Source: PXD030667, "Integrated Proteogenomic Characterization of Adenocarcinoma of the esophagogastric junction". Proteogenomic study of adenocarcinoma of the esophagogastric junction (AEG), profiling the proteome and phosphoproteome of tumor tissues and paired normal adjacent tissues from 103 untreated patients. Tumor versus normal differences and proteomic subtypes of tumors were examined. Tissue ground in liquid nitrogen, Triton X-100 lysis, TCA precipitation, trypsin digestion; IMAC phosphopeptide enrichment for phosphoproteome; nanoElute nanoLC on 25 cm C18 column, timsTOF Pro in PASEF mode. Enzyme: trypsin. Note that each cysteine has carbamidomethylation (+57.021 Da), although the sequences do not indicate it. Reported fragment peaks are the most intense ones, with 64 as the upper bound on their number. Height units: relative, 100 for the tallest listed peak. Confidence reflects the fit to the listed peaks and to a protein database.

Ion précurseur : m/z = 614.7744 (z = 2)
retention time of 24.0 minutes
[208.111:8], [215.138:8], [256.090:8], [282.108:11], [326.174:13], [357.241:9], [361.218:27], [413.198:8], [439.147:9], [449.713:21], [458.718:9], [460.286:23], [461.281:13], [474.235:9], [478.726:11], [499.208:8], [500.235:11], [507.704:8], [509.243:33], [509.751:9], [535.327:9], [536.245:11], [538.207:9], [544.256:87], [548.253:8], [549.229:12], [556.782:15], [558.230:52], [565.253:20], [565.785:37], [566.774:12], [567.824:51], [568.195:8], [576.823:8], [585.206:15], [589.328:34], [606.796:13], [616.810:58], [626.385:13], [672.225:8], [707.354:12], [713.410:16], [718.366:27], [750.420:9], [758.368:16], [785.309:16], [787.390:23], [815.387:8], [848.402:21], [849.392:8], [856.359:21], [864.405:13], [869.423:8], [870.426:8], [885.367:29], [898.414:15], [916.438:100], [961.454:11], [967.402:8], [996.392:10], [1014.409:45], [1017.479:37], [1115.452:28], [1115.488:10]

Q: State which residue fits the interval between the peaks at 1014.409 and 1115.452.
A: The two peaks differ by 101.043; this matches threonine (T), residue mass 101.048.

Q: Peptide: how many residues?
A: Number of residues: 10.

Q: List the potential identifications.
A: ITES(ph)EEVVSR, probability 99%

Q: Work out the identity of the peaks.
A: 215.14: b2+, 361.22: y3+, 413.20: b4-H3PO4+, 458.72: y8-H3PO4++, 460.29: y4+, 507.70: y8++, 509.24: y9-H3PO4++, 549.23: y9-H2O++, 558.23: y9++, 565.79: parent-H3PO4++, 589.33: y5+, 718.37: y6+, 787.39: y7-H3PO4+, 869.42: b8-H3PO4+, 870.43: b8-H3PO4+ iso1, 885.37: y7+, 916.44: y8-H3PO4+, 967.40: b8+, 996.39: y8-H2O+, 1014.41: y8+, 1017.48: y9-H3PO4+, 1115.45: y9+

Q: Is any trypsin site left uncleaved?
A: No, none.

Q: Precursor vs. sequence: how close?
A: The mass error is -3.4 ppm, as the calculated m/z is 614.7765.

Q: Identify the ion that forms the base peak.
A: The peak at m/z 916.438 belongs to y8-H3PO4+, i.e. the last 8 residues (ESEEVVSR), charge 1+ after loss of phosphoric acid.

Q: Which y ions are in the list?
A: y3, y4, y5, y6, y7, y8 and y9.